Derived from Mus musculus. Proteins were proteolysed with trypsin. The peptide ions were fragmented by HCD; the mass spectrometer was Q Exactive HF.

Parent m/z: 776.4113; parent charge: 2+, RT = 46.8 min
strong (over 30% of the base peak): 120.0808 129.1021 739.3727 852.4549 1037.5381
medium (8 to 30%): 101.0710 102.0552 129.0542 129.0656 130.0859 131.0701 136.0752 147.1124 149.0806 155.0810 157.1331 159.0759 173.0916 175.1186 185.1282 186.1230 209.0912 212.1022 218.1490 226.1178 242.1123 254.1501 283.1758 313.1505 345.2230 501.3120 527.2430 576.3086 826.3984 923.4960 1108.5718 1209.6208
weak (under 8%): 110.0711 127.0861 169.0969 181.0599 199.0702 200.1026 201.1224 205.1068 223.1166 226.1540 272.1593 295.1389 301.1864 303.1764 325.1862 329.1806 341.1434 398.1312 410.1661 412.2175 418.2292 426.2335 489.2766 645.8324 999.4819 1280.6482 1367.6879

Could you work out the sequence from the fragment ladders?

The uncharged mass of the precursor at m/z 776.4113 (2+) is 1550.808 Da.

y ions in order from the C-terminus, measured from water plus a proton (19.018):
y1 175.1186: +156.1008 = R
y? 489.2766: +314.1580 = a gap (could be K + W, in either order)
y? 576.3086: +87.0320 = S
y? 739.3727: +163.0641 = Y
y? 852.4549: +113.0822 = L/I
y? 923.4960: +71.0411 = A
y? 1037.5381: +114.0421 = N
y? 1108.5718: +71.0337 = A
y? 1209.6208: +101.0490 = T
y? 1280.6482: +71.0274 = A
y? 1367.6879: +87.0397 = S
From: last y ion; to: whole peptide (MH+); difference: 184.13 = a gap (could be A + L/I, in either order)

Here is the b series, read from the N-terminus and starting from a proton (1.007):
b2 185.1282: +184.1209 = a gap (could be A + L/I, in either order)
b3 272.1593: +87.0311 = S

These singly charged ions give only part of the sequence: <184.1209>SATANALYS<314.1580>R. Each L may be isoleucine.

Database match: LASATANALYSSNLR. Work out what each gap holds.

The gap of 184.1209 is LA, calculated 184.121.
The gap of 314.1580 is SNL, calculated 314.159.
Total: 1550.805 Da calculated, 1550.808 Da from the precursor.

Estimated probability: 0.99
Fragment matches:
* 136.0752 = imm. Y
* 157.1331 = a2
* 175.1186 = y1
* 185.1282 = b2
* 254.1501 = b3-H2O
* 272.1593 = b3
* 325.1862 = b4-H2O
* 426.2335 = b5-H2O
* 489.2766 = y4
* 576.3086 = y5
* 739.3727 = y6
* 852.4549 = y7
* 923.4960 = y8
* 1037.5381 = y9
* 1108.5718 = y10
* 1209.6208 = y11
* 1280.6482 = y12
* 1367.6879 = y13